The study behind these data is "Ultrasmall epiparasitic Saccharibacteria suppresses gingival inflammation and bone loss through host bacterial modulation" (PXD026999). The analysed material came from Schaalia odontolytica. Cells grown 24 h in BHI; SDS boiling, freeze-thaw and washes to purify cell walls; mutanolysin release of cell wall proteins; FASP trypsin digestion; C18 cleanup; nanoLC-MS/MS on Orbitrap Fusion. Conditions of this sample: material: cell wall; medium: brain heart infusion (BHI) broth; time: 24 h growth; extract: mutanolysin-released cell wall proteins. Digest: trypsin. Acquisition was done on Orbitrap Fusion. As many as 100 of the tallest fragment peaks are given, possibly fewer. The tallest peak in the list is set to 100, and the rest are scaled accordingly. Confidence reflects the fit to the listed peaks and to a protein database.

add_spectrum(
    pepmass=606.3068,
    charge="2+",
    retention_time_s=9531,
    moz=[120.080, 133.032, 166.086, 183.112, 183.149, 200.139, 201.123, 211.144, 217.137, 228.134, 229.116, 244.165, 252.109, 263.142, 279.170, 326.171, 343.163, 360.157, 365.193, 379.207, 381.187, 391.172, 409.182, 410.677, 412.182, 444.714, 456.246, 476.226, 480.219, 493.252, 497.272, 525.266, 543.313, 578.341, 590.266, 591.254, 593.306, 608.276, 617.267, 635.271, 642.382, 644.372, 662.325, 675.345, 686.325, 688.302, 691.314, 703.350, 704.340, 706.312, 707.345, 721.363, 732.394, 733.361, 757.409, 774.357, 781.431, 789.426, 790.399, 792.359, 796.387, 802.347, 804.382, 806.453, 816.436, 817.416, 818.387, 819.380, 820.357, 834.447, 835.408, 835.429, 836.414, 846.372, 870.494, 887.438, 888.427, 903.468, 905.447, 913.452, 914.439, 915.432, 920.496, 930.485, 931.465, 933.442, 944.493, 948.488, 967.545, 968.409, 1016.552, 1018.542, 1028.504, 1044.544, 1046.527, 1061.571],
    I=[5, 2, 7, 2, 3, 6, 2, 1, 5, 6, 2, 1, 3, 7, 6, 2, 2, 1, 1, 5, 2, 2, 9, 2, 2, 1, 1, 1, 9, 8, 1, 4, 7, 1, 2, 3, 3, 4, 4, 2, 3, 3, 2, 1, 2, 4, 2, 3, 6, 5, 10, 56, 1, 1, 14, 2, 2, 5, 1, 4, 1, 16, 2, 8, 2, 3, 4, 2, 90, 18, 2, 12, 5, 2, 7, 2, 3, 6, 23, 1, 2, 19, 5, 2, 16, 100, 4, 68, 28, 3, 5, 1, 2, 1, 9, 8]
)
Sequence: EAAHPEANIIF (confidence 99%)
Formula: C55H82N14O17; Precursor mass error: +0.7 ppm; Intensity explained: 42%; Bonds covered: 6 of 10; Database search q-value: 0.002; From protein: Cell division protein FtsZ (ftsZ, A0A0V8RRM9); Protein positions: 281-291; Protein's organism: Schaalia odontolytica; Precursor neutral mass: 1210.599 Da; Peptide ends: one end was not made by the enzyme; Residues whose order the peaks leave open: E1-H4, P5-E6
Assignments:
immonium F: 120.080
y1+: 166.086
y2+: 279.170
a4+: 381.187
b4-H2O+: 391.172
b4+: 409.182
b8++: 410.677
internal-PEAN: 412.182
internal-PEANI: 525.266
b6-H2O+: 617.267
b6+: 635.271
b7-H2O+: 688.302
b7+: 706.312
a8+: 792.359
b8-H2O+: 802.347
b8+: 820.357
a9+: 905.447
b9-H2O+: 915.432
b9+: 933.442
b10-H2O+: 1028.504
b10+: 1046.527